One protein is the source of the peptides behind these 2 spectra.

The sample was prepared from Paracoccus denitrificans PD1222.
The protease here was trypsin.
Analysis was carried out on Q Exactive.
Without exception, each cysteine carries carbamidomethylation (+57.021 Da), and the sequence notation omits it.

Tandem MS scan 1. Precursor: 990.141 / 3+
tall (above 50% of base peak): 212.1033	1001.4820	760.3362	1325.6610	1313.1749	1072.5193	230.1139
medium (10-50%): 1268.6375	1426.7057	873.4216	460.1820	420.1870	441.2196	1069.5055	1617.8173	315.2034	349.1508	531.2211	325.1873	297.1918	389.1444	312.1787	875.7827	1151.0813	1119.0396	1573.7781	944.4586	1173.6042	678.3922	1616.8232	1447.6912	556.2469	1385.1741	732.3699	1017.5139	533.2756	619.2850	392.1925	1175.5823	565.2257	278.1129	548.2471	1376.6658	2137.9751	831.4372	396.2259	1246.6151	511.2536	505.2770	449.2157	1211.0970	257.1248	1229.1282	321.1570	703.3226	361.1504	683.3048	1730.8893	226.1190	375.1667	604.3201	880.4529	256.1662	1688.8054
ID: AQGGYAALVSGGFTDFTGPVAGALGFDEHR (confidence 99%)
Fragment assignments:
internal AAL 256.1662
b3 257.1248
internal GGY 278.1129
y2 312.1787
internal GPVA 325.1873
internal GGYA 349.1508
internal PVAGA 396.2259
y3 441.2196
b5-NH3 460.1820
b6-NH3 531.2211
b6 548.2471
y4 556.2469
b7 619.2850
y5 703.3226
b8 732.3699
y6 760.3362
b9 831.4372
y7 873.4216
y8 944.4586
y9 1001.4820
y21(2+) 1069.5055
y10 1072.5193
y22(2+) 1119.0396
y23(2+) 1175.5823
y24(2+) 1211.0970
y25(2+) 1246.6151
y12 1268.6375
y13 1325.6610
y28-NH3(2+) 1376.6658
y28(2+) 1385.1741
y14 1426.7057
y15 1573.7781
y16 1688.8054

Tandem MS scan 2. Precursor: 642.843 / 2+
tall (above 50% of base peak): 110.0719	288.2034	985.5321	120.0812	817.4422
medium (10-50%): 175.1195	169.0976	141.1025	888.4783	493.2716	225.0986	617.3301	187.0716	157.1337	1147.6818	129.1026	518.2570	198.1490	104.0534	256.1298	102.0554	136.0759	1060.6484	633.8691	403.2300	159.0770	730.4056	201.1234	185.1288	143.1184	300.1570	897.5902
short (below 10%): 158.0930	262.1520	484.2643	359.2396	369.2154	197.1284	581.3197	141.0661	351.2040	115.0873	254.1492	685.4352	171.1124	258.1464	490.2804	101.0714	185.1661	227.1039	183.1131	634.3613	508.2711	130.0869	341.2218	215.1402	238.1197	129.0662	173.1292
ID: ADLPASLVDDLR (confidence 99%)
Fragment assignments:
internal PA-CO 141.1025
y1-NH3 158.0930
a2 159.0770
internal PA 169.0976
internal SL-CO 173.1292
y1 175.1195
internal SL-H2O 183.1131
b2 187.0716
internal SL 201.1234
internal PAS-H2O 238.1197
internal PAS 256.1298
y2 288.2034
b3 300.1570
internal LPAS 369.2154
y3 403.2300
y9-H2O(2+) 484.2643
y9(2+) 493.2716
y4 518.2570
y5 617.3301
y6 730.4056
y7 817.4422
y8 888.4783
y9 985.5321
Another precursor seems to contribute: HSYLVNLLGIR, 2+, precursor 642.88. Ions: b2 225.0986, y6 685.4352, y8 897.5902, y9 1060.6484, y10 1147.6818

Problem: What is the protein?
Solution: Phosphoserine phosphatase (Pden_0812, A1B080).

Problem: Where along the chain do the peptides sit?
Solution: ADLPASLVDDLR (13-24), AQGGYAALVSGGFTDFTGPVAGALGFDEHR (162-191).

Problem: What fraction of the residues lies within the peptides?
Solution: Of the 291 residues in the protein, the peptides cover 42, or 14%.